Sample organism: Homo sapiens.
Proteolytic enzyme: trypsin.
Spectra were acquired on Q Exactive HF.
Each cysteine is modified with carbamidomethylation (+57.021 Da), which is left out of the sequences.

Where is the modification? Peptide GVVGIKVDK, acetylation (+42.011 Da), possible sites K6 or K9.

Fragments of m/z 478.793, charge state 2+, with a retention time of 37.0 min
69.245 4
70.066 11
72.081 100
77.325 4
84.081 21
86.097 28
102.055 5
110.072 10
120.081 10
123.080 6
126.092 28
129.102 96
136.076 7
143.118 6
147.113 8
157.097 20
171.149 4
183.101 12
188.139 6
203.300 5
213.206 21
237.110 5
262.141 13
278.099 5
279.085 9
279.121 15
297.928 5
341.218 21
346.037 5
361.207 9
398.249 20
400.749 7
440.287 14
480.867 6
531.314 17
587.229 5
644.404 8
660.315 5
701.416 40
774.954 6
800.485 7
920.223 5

Compatible with y1 at 147.113, y2 at 262.141 and y3 at 361.207: K6. Not compatible: K9. The modification is assigned to K6: GVVGIK[Acetyl]VDK.

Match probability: 99%
Annotated peaks:
mz,ion
147.113,y1
262.141,y2
361.207,y3
531.314,y4
644.404,y5
701.416,y6
800.485,y7
400.749,y7 2+
157.097,b2
129.102,a2
341.218,int(GIK[Acetyl])
440.287,int(VGIK[Acetyl])
72.081,Imm-V
84.081,Imm-K-NH3
86.097,Imm-L/I
126.092,Imm-K(ac)-NH3
143.118,Imm-K(ac)